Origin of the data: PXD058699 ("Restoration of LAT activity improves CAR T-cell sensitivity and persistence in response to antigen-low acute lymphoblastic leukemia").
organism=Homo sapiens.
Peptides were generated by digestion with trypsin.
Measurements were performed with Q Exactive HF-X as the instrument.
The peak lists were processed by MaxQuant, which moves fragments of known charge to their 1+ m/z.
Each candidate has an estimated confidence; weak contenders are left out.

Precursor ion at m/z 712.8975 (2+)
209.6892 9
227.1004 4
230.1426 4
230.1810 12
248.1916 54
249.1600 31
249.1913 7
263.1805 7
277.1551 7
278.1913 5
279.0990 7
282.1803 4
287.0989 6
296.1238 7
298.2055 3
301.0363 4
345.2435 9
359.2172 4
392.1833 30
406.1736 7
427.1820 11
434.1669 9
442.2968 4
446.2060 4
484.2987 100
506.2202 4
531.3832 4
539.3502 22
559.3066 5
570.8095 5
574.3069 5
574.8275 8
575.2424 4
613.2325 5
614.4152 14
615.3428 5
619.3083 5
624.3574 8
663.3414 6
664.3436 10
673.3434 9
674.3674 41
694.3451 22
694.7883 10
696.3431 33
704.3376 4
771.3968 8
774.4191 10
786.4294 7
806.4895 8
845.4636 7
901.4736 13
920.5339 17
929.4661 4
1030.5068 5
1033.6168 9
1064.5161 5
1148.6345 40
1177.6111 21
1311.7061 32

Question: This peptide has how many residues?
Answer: The peptide has 12 residues.

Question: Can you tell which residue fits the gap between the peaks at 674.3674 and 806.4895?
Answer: Gap: 132.1221 | Match: lysine (K) with a SILAC label | Residue mass: 132.1201

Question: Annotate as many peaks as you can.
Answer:
| m/z | ion |
|---|---|
| 248.1916 | y(2) |
| 674.3674 | y(6) |
| 1148.6345 | y(10) |
| 1311.7061 | y(11) |
| 249.1600 | a(2) |
| 392.1833 | b(3) |
| 1177.6111 | b(10) |
| 920.5339 | y(8) |
| 230.1810 | y(2)-H2O |
| 427.1820 | PEAE internal |
| 1033.6168 | y(9) |
| 806.4895 | y(7) |
| 574.8275 | y(10) 2+ |
| 277.1551 | b(2) |
| 279.0990 | YD internal |
| 249.1913 | y(2) isotope |
| 559.3066 | y(5)-H2O |
| 619.3083 | b(5) |
| 506.2202 | YDLN internal |
| 227.1004 | PE internal |

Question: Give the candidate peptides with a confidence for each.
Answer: IYDLNK[+4.0251]PEAEPK[+4.0251]
How sure: very strong

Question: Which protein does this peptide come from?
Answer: Serine-threonine kinase receptor-associated protein (STRAP, Q9Y3F4), residues 126 to 137.

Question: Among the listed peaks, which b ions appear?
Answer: b2, b3, b5 and b10.

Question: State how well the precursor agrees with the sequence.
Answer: From the calculated m/z, 712.8972, an error of +0.4 ppm follows.